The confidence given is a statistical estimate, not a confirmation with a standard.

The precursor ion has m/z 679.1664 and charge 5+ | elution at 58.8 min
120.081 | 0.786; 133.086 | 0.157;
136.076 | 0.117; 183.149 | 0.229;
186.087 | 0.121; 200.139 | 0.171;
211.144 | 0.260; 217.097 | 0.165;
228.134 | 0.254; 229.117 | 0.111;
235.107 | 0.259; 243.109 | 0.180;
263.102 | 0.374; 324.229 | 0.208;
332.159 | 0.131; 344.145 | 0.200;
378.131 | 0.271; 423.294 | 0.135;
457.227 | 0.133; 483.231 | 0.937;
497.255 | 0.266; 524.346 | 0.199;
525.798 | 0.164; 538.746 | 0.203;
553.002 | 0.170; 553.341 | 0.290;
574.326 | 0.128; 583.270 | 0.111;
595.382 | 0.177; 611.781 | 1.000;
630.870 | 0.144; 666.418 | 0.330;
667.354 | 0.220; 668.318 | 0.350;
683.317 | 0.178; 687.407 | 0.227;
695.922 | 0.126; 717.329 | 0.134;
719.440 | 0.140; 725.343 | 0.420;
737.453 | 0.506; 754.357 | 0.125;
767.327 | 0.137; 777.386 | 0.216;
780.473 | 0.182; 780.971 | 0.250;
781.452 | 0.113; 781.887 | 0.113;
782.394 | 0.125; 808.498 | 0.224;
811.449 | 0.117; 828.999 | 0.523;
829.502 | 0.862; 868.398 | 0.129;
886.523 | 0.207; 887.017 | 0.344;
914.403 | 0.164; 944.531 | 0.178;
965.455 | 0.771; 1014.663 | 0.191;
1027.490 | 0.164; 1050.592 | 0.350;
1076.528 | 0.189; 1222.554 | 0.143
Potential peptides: {"TPLLVAAAANQPLIVEDLLNLGAEPNAADHQGR": 0.99}
Mods: none
Molecular formula: C148H243N43O48
Calculated mass: 3390.7896 Da
Share of listed intensity explained: 53%
Backbone bonds with an ion: 16 of 32
From protein: NF-kappa-B inhibitor delta (NFKBID, Q8NI38)
Residues: 87-119
Residues whose order the peaks leave open: T1-V5, N10-Q11, P12-L18, A23-E24, A28-D29, H30-R33
Ion assignments:
* 183.149 = int PL-CO
* 186.087 = int AN
* 200.139 = int LN-CO
* 211.144 = int PL
* 228.134 = int LN
* 229.117 = int VE
* 243.109 = int NQ
* 324.229 = int PLL
* 344.145 = int VED
* 423.294 = int PLLV
* 457.227 = int IVED
* 483.231 = y9(2+)
* 497.255 = y4
* 524.346 = b5
* 538.746 = y10-H2O(2+)
* 583.270 = y11(2+)
* 595.382 = b6
* 611.781 = y12(2+)
* 666.418 = b7
* 668.318 = y13(2+)
* 683.317 = y6
* 719.440 = b8-H2O
* 725.343 = y14(2+)
* 737.453 = b8
* 754.357 = y7
* 781.887 = y15(2+)
* 782.394 = y15(2+) isotope
* 808.498 = b9
* 868.398 = y8
* 965.455 = y9
* 1050.592 = b11
* 1222.554 = y12

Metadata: The origin of the sample is Homo sapiens. Digested with trypsin. For these spectra the fragmentation method was HCD.